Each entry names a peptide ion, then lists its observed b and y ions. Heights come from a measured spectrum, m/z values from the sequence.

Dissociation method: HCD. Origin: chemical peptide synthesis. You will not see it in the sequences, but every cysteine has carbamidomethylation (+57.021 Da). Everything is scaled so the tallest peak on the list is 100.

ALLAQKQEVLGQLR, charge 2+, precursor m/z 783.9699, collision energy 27
175.119 / 16 y1
185.128 / 27 b2
288.203 / 8 y2
298.213 / 45 b3
369.250 / 30 b4
416.262 / 4 y3
473.283 / 43 y4
497.308 / 18 b5
535.819 / 16 y9^2
586.367 / 28 y5
599.849 / 19 y10^2
625.403 / 10 b6
635.367 / 58 y11^2
685.436 / 27 y6
691.909 / 74 y12^2
748.451 / 7 y13^2
753.462 / 16 b7
814.478 / 44 y7
882.504 / 12 b8
942.537 / 100 y8
981.573 / 15 b9
1070.632 / 64 y9
1094.657 / 16 b10
1198.690 / 39 y10
1269.727 / 29 y11
1382.811 / 3 y12
1392.821 / 7 b13

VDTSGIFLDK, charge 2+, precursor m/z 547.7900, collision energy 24
147.113 / 5 y1
215.103 / 63 b2
262.140 / 10 y2
316.150 / 13 b3
375.224 / 6 y3
390.219 / 1 y7^2
403.182 / 2 b4
440.742 / 14 y8^2
460.204 / 2 b5
522.292 / 19 y4
573.288 / 3 b6
635.376 / 6 y5
692.398 / 37 y6
720.356 / 2 b7
779.430 / 39 y7
833.440 / 1 b8
880.477 / 100 y8
995.504 / 49 y9

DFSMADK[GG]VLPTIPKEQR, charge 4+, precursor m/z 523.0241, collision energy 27
175.119 / 2 y1
263.103 / 17 b2
303.178 / 6 y2
323.522 / 11 y8^3
329.188 / 17 y5^2
350.135 / 5 b3
385.730 / 3 y6^2
432.220 / 3 y3
436.253 / 4 y7^2
455.192 / 2 b7^2
474.952 / 5 y11^3
484.780 / 100 y8^2
513.295 / 6 y12^3
536.974 / 17 y13^3
541.322 / 34 y9^2
552.212 / 2 b5
560.315 / 2 y4
580.654 / 10 y14^3
590.856 / 14 y10^2
609.665 / 39 y15^3
657.368 / 47 y5
658.687 / 3 y16^3
711.925 / 6 y11^2
769.438 / 9 y12^2
770.452 / 8 y6
804.957 / 15 y13^2
871.500 / 3 y7
909.377 / 5 b7
968.552 / 10 y8
1008.445 / 11 b8